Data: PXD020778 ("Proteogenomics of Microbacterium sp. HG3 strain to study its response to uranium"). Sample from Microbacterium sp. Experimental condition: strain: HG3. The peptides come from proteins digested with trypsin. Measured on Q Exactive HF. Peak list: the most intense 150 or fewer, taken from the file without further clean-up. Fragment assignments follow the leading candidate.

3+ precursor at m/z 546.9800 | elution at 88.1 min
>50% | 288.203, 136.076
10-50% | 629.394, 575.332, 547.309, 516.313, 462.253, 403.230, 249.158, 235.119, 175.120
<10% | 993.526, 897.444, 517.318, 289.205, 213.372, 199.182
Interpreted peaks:
ion	m/z
y1	175.12
y2	288.20
y3	403.23
y4	516.31
y5	629.39
b8	897.44
a2	249.16
int(PH)	235.12
imm(Y)	136.08
y2 M+1	289.21
y4 M+1	517.32
Candidate: YLPHEAVSLILDLR
Est. probability: 90%
Mass error: +2.5 ppm
Explained intensity: 80%
Cleavages seen: 6 of 13
Precursor neutral mass: 1637.918 Da
Stretches of unproven order: Y1-S8